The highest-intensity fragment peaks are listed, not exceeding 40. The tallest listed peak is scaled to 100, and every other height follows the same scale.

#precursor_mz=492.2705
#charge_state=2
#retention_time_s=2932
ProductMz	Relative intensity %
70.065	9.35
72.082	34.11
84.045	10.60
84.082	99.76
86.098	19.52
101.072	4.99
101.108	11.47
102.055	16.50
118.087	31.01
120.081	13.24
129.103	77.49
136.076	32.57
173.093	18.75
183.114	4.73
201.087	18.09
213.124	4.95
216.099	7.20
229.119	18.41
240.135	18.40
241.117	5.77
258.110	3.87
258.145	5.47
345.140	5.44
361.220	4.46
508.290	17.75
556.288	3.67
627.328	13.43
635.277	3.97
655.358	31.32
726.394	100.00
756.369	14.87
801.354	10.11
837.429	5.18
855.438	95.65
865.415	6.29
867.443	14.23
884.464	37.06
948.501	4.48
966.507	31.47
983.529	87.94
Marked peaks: {"118.087": "y1", "361.220": "y3", "508.290": "y4", "655.358": "y5", "726.394": "y6", "855.438": "y7", "258.145": "b2", "837.429": "y7-H2O", "240.135": "b2-H2O", "241.117": "b2-NH3", "101.108": "a1", "983.529": "precursor", "72.082": "imm V", "84.045": "imm E-H2O", "84.082": "imm K-NH3", "102.055": "imm E", "120.081": "imm F"}
Proposed peptide: KEAFFSRV
Reliability: almost certain, 99%
PTMs: none
Molecular formula: C46H70N12O12
Precursor error: +2.9 ppm
Backbone bonds with an ion: 6 of 7
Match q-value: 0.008
Protein: Zinc finger C3HC-type protein 1 (ZC3HC1, Q86WB0)
Organism: Homo sapiens
Precursor neutral mass: 982.526 Da

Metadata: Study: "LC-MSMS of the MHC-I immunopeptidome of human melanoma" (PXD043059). Sample organism: Homo sapiens. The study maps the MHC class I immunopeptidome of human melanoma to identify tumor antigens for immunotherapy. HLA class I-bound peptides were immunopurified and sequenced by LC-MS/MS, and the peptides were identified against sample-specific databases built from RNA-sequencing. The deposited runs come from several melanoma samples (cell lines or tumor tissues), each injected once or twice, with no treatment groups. Conditions of this sample: extract: MHC class I immunoprecipitated peptides. Proteolytic digestion was not part of the sample preparation. Run on orbitrap.